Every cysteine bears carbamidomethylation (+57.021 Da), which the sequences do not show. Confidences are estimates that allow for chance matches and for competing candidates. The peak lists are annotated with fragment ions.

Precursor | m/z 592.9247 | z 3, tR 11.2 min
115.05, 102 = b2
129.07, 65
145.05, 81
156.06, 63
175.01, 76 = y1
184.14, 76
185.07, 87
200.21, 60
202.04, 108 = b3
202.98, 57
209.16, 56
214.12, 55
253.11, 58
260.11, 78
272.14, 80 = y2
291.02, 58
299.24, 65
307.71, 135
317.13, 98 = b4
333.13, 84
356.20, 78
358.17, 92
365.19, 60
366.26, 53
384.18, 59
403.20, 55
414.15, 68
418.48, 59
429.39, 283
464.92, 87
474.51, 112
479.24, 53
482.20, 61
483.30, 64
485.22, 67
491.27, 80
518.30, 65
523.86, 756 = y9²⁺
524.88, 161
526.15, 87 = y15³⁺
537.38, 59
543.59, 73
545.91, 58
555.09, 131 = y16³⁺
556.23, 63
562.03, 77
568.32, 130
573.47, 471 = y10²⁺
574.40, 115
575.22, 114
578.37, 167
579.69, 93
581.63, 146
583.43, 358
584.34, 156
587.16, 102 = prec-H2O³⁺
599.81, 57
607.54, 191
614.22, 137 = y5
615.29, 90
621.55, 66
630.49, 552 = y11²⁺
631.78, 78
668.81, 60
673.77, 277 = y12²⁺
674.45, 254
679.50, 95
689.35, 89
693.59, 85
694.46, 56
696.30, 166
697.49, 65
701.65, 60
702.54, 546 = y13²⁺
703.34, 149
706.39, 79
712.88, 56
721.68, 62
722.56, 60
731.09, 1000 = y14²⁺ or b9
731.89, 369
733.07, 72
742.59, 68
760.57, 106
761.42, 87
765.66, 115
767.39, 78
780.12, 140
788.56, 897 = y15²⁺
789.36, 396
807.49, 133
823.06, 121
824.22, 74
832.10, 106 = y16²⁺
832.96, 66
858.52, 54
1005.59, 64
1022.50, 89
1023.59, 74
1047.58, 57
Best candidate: GGSN[Deamidated]GGSNVGMEDGERPR, probability 90%
Modifications: deamidation on N4
Chemical formula: C67H109N25O30S
Bond coverage: 11 of 17
Source protein: Protein PRRC2A (PRRC2A, P48634)
Position in protein: 1224-1241
Protein's organism: Homo sapiens
Neutral mass: 1775.752 Da
Order not fixed by the main ion series: G10-D13, G14-R16

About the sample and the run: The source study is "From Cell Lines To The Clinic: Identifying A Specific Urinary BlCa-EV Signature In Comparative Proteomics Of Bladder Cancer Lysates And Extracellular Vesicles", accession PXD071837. Organism: Homo sapiens. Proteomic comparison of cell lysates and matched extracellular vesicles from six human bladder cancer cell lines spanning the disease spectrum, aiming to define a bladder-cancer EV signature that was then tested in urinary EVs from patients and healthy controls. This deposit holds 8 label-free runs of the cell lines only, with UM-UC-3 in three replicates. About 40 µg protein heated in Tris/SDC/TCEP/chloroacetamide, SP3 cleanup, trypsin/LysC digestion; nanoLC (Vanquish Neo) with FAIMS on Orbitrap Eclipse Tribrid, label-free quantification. Digestion enzyme: trypsin. Precursors were fragmented using HCD; instrument: Orbitrap Eclipse. Fragment tolerance: 0.5 m/z.